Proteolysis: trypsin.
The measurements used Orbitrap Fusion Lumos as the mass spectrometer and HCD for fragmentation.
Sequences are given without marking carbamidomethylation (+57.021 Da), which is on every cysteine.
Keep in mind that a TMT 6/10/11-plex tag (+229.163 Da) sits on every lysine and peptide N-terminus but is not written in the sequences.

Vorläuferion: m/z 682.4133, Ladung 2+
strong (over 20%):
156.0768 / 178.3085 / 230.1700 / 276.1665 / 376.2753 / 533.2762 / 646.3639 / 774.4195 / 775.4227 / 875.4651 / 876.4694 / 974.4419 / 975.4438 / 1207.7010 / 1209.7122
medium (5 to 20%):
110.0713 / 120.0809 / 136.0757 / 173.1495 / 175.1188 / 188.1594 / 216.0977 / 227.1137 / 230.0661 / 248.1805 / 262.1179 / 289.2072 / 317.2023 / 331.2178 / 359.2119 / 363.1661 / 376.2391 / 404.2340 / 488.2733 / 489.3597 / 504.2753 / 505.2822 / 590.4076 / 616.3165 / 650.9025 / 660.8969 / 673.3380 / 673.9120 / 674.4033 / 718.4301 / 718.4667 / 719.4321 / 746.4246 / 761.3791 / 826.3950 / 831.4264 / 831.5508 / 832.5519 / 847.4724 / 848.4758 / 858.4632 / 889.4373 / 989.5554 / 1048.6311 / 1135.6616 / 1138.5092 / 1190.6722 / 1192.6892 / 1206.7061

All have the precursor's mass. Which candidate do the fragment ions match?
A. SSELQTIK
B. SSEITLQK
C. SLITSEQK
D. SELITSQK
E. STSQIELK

Best fit: A
Count the b and y ions that match: 11 for A, 7 for B, 2 for C, 2 for D and 6 for E.

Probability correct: 0.99
Identified fragments:
| m/z | ion |
|---|---|
| 230.1700 | whole tag |
| 289.2072 | a1 |
| 317.2023 | b1 |
| 376.2391 | a2 |
| 376.2753 | y1 |
| 404.2340 | b2 |
| 489.3597 | y2 |
| 505.2822 | a3 |
| 533.2762 | b3 |
| 590.4076 | y3 |
| 646.3639 | b4 |
| 718.4667 | y4 |
| 746.4246 | a5 |
| 774.4195 | b5 |
| 831.5508 | y5 |
| 847.4724 | a6 |
| 875.4651 | b6 |